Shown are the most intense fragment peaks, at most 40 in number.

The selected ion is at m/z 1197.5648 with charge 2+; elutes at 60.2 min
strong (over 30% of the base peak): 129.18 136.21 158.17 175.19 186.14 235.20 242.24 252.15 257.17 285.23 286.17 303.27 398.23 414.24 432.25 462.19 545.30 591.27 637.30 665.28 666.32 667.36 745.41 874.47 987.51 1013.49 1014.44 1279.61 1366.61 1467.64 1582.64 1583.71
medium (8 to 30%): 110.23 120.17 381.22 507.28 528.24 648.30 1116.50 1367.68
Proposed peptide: NAVENHFDTSYELESLLEQR
Reliability: confident
Theoretical neutral mass: 2393.1135 Da | Precursor mass error: +0.6 ppm | Cleavages seen: 16 of 19 | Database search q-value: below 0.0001 | Protein: UTP--glucose-1-phosphate uridylyltransferase (galF, P0AAB7) | Protein positions: 61-80 | Stretches of unproven order: N1-A2, V3-E4, S15-L16
Identified fragments: 175.19 y1; 303.27 y2; 432.25 y3; 545.30 y4; 745.41 y6; 874.47 y7; 987.51 y8; 1116.50 y9; 1279.61 y10; 1366.61 y11; 1467.64 y12; 1582.64 y13; 186.14 b2; 414.24 b4; 528.24 b5; 665.28 b6; 648.30 b6-NH3; 158.17 a2; 257.17 a3; 637.30 a6; 285.23 b3 or y2-H2O; 110.23 Imm-H; 120.17 Imm-F; 136.21 Imm-Y; 1367.68 y11+i; 1583.71 y13+i

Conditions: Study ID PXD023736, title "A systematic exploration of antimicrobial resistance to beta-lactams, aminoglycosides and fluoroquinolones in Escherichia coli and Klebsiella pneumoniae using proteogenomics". Taxonomy: Escherichia coli. Sample conditions: material: cell pellet; medium: Mueller-Hinton II broth; time: overnight culture. Digest: trypsin. Spectra were acquired by HCD fragmentation; the instrument was Orbitrap Fusion Lumos. MS2 resolution: low (0.5 m/z tolerance).